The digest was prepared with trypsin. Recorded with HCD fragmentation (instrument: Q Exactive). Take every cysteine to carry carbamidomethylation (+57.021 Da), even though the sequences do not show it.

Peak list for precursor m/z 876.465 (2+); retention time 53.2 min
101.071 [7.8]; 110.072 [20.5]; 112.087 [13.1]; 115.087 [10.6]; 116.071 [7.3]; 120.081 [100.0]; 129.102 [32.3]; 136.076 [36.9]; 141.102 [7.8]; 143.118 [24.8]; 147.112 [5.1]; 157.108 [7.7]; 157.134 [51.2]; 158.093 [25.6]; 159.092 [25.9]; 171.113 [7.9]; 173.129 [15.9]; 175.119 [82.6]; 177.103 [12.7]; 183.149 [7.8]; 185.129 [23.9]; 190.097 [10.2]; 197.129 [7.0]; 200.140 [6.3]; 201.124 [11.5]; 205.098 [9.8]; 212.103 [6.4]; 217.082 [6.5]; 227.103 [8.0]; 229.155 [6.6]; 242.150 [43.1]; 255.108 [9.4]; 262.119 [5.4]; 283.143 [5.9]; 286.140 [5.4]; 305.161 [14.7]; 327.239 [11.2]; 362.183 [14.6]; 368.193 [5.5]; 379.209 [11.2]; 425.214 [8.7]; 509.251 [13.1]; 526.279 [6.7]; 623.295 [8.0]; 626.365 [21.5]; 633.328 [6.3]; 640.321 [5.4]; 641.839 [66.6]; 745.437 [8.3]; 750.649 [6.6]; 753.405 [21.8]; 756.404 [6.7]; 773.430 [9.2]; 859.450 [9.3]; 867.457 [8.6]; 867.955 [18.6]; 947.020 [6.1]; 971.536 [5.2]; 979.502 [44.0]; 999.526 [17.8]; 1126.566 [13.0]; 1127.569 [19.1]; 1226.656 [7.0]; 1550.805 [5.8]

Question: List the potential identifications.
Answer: ALGIDRFPELNFGFR 0.99

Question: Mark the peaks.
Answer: 112.09 = imm. R-NH3, 120.08 = imm. F, 143.12 = int. LG-CO, 157.11 = y_1-H2O, 157.13 = a_2, 158.09 = y_1-NH3, 171.11 = int. LG, 175.12 = y_1, 177.10 = int. FG-CO, 185.13 = b_2, 205.10 = int. FG, 227.10 = int. PE, 242.15 = b_3, 262.12 = int. NF, 286.14 = int. GID, 305.16 = y_2-NH3, 362.18 = y_3-NH3, 379.21 = y_3, 509.25 = y_4-NH3, 526.28 = y_4, 623.30 = y_5-NH3, 626.37 = b_6, 633.33 = y_10-NH3++, 640.32 = y_5, 641.84 = y_10++, 745.44 = a_7, 753.41 = y_6, 756.40 = b_7-NH3, 773.43 = b_7, 867.46 = p-H2O++, 867.96 = p-NH3++, 971.54 = a_9, 979.50 = y_8, 999.53 = b_9, 1126.57 = y_9, 1226.66 = b_11

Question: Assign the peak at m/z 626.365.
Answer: m/z 626.365 represents b_6, namely the first 6 residues (ALGIDR), charge 1+.

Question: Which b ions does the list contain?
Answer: b2, b3, b6, b7, b9 and b11.